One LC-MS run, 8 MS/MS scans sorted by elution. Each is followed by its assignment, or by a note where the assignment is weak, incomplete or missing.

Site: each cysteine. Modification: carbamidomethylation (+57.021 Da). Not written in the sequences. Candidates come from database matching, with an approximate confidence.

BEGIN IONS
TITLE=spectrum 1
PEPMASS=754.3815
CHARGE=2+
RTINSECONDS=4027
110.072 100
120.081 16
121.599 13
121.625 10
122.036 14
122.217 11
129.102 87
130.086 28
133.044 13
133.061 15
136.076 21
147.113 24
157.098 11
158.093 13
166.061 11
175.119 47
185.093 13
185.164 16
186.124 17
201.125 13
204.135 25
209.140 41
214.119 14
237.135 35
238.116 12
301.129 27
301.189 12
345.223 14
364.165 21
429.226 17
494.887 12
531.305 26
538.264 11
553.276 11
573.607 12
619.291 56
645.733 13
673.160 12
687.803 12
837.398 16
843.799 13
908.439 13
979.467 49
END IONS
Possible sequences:
1. KYHVAAAFPSACGK picked at isotope +1: 0.99
PTMs: only the fixed ones
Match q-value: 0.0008
Ion assignments:
147.11 → y(1)
204.14 → y(2)
364.17 → y(3)
619.29 → y(6)
837.40 → y(8)
908.44 → y(9)
979.47 → y(10)
429.23 → b(3)
129.10 → y(1)-H2O
130.09 → y(1)-NH3
186.12 → y(2)-H2O
214.12 → internal AAA
110.07 → H immonium
120.08 → F immonium
133.04 → C(cam) immonium
136.08 → Y immonium

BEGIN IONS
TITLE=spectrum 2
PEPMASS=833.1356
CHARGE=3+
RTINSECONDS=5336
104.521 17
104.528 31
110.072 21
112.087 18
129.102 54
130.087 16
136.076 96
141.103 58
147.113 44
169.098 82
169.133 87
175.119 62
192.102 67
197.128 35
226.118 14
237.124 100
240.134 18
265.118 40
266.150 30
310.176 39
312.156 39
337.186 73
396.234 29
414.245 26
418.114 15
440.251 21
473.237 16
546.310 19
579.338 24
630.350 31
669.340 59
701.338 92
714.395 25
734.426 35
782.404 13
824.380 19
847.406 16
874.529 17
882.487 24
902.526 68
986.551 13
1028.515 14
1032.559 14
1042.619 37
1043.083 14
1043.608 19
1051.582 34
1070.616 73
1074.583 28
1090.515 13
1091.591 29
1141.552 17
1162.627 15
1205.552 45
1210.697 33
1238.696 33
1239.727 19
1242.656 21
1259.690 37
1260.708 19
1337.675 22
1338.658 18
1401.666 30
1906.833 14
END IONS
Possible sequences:
1. APARPVAAPAPAPAPAPAPAANRPAAR: 0.90
PTMs: none
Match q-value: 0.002
Ion assignments:
175.12 → y(1)
414.25 → y(4)
1091.59 → y(11)
546.31 → y(11) 2+
1162.63 → y(12)
1259.69 → y(13)
630.35 → y(13) 2+
714.40 → y(15) 2+
882.49 → y(19) 2+
1051.58 → y(23) 2+
169.10 → b(2)
240.13 → b(3)
396.23 → b(4)
734.43 → b(8)
902.53 → b(10)
1070.62 → b(12)
1238.70 → b(14)
1074.58 → y(11)-NH3
1242.66 → y(13)-NH3
1043.08 → y(23)-NH3 2+
141.10 → a(2)
874.53 → a(10)
1042.62 → a(12)
1210.70 → a(14)
266.15 → internal PAP
337.19 → internal APAP
112.09 → R-NH3 immonium

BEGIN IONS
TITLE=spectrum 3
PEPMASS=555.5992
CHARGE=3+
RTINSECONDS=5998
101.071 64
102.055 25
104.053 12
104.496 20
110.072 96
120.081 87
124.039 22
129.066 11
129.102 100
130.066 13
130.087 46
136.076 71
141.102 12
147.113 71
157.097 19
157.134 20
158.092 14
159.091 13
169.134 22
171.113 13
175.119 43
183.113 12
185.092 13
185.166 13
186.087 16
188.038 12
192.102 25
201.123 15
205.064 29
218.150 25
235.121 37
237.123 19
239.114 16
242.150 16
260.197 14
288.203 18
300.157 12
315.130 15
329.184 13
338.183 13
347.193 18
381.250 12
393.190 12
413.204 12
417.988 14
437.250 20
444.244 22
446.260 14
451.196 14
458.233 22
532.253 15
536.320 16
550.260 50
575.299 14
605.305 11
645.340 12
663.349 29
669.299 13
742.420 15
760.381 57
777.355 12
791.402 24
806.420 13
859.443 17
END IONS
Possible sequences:
1. HTVVVADTGDFEAM[Oxidation]R picked at isotope +1: 0.55
2. another sequence or form: 0.45
Ion assignments:
175.12 → y(1)
393.19 → y(3)
669.30 → y(5)
239.11 → b(2)
338.18 → b(3)
437.25 → b(4)
536.32 → b(5)
158.09 → y(1)-NH3
458.23 → y(4)-CH4SO
605.31 → y(5)-CH4SO
777.36 → y(7)-CH4SO
102.06 → E immonium
104.05 → M immonium
110.07 → H immonium
120.08 → F immonium

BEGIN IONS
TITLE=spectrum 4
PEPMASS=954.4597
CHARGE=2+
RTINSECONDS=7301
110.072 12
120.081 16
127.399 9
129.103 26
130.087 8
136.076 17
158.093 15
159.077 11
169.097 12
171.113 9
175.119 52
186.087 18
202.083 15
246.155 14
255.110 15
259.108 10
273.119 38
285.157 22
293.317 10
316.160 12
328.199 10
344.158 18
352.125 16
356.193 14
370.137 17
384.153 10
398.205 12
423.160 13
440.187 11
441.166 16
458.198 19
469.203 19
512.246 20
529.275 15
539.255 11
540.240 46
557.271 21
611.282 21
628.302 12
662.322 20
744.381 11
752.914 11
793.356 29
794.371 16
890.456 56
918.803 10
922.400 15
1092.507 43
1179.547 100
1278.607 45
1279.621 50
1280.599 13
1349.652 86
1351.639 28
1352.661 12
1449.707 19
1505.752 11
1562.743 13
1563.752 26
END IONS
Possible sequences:
1. ASNAGGVAVSGLEMSQNSAR picked at isotope +2: 0.99
PTMs: none
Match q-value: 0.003
Ion assignments:
175.12 → y(1)
246.16 → y(2)
662.32 → y(6)
793.36 → y(7)
922.40 → y(8)
1092.51 → y(10)
1179.55 → y(11)
1278.61 → y(12)
1349.65 → y(13)
1505.75 → y(15)
1562.74 → y(16)
159.08 → b(2)
273.12 → b(3)
344.16 → b(4)
458.20 → b(6)
557.27 → b(7)
628.30 → b(8)
158.09 → y(1)-NH3
316.16 → y(3)-NH3
744.38 → y(15)-H2O 2+
255.11 → b(3)-H2O
384.15 → b(5)-NH3
440.19 → b(6)-H2O
441.17 → b(6)-NH3
539.26 → b(7)-H2O
540.24 → b(7)-NH3
611.28 → b(8)-NH3
529.28 → a(7)
171.11 → internal VA
186.09 → internal NA
202.08 → internal SN
285.16 → internal AGGV
1279.62 → y(12) M+1
1563.75 → y(16) M+1

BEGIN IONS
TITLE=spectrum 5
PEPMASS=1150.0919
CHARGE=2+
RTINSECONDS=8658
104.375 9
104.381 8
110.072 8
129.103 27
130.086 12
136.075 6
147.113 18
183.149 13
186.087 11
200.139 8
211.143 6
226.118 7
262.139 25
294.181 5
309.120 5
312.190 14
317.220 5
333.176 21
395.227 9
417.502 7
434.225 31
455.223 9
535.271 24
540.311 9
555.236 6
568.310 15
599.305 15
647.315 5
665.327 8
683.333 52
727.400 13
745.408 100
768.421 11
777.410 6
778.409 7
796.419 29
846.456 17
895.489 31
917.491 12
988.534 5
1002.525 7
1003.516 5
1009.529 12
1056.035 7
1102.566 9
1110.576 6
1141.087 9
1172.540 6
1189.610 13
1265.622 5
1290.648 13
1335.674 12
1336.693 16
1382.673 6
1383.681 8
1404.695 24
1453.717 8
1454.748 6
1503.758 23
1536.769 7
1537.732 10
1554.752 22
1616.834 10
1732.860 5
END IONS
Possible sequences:
1. KAD[Dehydrated]GTLDIVNTSNAATPLTTADK: 0.50
2. KADGTLD[Dehydrated]IVNTSNAATPLTTADK: 0.30
3. KADGT[Dehydrated]LDIVNTSNAATPLTTADK: 0.05
4. another sequence or form: 0.15
Same sequence; the site is what is uncertain.
Ion assignments for the first candidate:
147.11 → y(1)
262.14 → y(2)
333.18 → y(3)
434.23 → y(4)
535.27 → y(5)
745.41 → y(7)
846.46 → y(8)
917.49 → y(9)
988.53 → y(10)
1102.57 → y(11)
1189.61 → y(12)
1290.65 → y(13)
1404.70 → y(14)
1503.76 → y(15)
1616.83 → y(16)
200.14 → b(2)
455.22 → b(5)
568.31 → b(6)
683.33 → b(7)
796.42 → b(8)
895.49 → b(9)
1009.53 → b(10)
1110.58 → b(11)
599.31 → b(12) 2+
1382.67 → b(14)
1453.72 → b(15)
129.10 → y(1)-H2O
130.09 → y(1)-NH3
727.40 → y(7)-H2O
665.33 → b(7)-H2O
778.41 → b(8)-H2O
647.32 → b(13)-H2O 2+
1536.77 → b(16)-H2O
1537.73 → b(16)-NH3
540.31 → a(6)
768.42 → a(8)
1141.09 → p-H2O 2+
183.15 → internal PL-CO
186.09 → internal NA
211.14 → internal PL
294.18 → internal TPL-H2O
312.19 → internal TPL
1383.68 → b(14) M+1

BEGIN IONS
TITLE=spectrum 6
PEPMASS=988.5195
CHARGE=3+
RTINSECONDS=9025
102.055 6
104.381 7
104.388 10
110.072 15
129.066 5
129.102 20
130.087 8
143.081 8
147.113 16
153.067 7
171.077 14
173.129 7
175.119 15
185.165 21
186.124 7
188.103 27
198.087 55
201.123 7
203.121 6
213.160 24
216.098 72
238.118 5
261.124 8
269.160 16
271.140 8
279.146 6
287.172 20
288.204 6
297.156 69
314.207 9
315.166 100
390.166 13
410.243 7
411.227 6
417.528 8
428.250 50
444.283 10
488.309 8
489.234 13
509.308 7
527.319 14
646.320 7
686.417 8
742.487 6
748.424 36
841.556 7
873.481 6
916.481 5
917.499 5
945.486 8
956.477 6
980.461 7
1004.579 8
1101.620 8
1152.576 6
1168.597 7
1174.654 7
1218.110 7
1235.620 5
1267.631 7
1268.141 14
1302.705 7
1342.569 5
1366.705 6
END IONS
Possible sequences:
1. NTVIVMTSNLGSQHIQSM[Oxidation]AGKPYEVIK picked at isotope +2: 0.90
PTMs: oxidation on M18
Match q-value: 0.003
Ion assignments:
147.11 → y(1)
488.31 → y(4)
748.42 → y(6)
1004.58 → y(9)
1366.71 → y(12)
916.48 → y(16) 2+
1218.11 → y(22) 2+
1267.63 → y(23) 2+
216.10 → b(2)
315.17 → b(3)
428.25 → b(4)
527.32 → b(5)
129.10 → y(1)-H2O
130.09 → y(1)-NH3
1174.65 → y(11)-CH4SO
1302.71 → y(12)-CH4SO
198.09 → b(2)-H2O
297.16 → b(3)-H2O
410.24 → b(4)-H2O
411.23 → b(4)-NH3
509.31 → b(5)-H2O
188.10 → a(2)
287.17 → a(3)
129.07 → internal AG
173.13 → internal TV-CO
185.17 → internal VI-CO
186.12 → internal GK
201.12 → internal TV
213.16 → internal VI
261.12 → internal PY
314.21 → internal TVI
390.17 → internal PYE
489.23 → internal PYEV
102.06 → E immonium
110.07 → H immonium
1268.14 → y(23) 2+ M+1

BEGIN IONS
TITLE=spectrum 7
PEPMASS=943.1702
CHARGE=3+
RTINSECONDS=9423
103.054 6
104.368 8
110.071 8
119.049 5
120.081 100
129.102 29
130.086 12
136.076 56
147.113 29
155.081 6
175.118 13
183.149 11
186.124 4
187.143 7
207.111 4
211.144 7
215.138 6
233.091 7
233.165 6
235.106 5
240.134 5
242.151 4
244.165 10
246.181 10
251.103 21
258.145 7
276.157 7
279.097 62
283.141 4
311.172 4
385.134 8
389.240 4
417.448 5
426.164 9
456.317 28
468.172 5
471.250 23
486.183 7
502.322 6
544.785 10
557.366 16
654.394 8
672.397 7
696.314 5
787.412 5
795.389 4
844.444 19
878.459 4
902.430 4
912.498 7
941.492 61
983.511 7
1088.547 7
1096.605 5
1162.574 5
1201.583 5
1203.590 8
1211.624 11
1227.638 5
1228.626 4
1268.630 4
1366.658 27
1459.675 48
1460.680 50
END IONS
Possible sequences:
1. GRVVNTLGDAIDGKGPINTTQTDIIEK picked at isotope +2: 0.80
2. GRVVNTLGDAIDGKGPIN[Deamidated]TTQTDIIEK picked at isotope +1: 0.05
3. another sequence or form: 0.15
Either deamidation, or the instrument picked a heavier isotope.
Ion assignments for the first candidate:
147.11 → y(1)
276.16 → y(2)
389.24 → y(3)
502.32 → y(4)
1162.57 → y(10)
912.50 → b(9)
983.51 → b(10)
1096.61 → b(11)
1211.62 → b(12)
129.10 → y(1)-H2O
130.09 → y(1)-NH3
258.15 → y(2)-H2O

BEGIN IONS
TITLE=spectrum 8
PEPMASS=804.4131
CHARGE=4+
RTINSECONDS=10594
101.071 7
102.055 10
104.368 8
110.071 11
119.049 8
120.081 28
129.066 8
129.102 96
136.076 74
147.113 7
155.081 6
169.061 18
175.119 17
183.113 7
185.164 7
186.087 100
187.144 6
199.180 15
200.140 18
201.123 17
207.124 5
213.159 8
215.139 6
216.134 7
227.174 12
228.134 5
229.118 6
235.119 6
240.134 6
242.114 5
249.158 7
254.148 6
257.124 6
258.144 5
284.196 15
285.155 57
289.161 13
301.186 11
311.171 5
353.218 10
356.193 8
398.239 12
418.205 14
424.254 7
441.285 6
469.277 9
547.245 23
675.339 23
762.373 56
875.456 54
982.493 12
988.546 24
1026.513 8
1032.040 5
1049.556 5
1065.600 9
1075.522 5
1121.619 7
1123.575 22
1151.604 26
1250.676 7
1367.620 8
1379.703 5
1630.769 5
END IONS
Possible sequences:
1. GQVLAKPGSINPHTDFTAEVYILSKEEGGR picked at isotope +1: 0.85
2. another sequence or form: 0.15
PTMs: none
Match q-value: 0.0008
Ion assignments:
175.12 → y(1)
289.16 → y(3)
418.21 → y(4)
547.25 → y(5)
675.34 → y(6)
762.37 → y(7)
875.46 → y(8)
988.55 → y(9)
1151.60 → y(10)
1250.68 → y(11)
1379.70 → y(12)
1026.51 → y(18) 2+
186.09 → b(2)
285.16 → b(3)
398.24 → b(4)
469.28 → b(5)
1065.60 → b(11)
982.49 → b(19) 2+
1032.04 → b(20) 2+
169.06 → b(2)-NH3
441.29 → a(5)
155.08 → internal PG
183.11 → internal SI-H2O
185.16 → internal VL-CO
199.18 → internal IL-CO
200.14 → internal AK
201.12 → internal SI
207.12 → internal PH-CO
213.16 → internal VL
216.13 → internal SK
227.17 → internal IL
228.13 → internal QV
229.12 → internal EV
235.12 → internal PH
240.13 → internal KE-H2O
242.11 → internal PGS
258.14 → internal KE
284.20 → internal VLA
101.07 → Q immonium
102.06 → E immonium
110.07 → H immonium
120.08 → F immonium
136.08 → Y immonium

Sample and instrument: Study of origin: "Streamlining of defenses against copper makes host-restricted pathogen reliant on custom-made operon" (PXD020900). The sample was obtained from Bordetella bronchiseptica. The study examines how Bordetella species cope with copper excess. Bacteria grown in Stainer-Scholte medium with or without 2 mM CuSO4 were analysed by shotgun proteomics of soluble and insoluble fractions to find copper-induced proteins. The sample: material: cells; medium: Stainer-Scholte medium. Digestion protease: trypsin. Acquisition instrument: Q Exactive.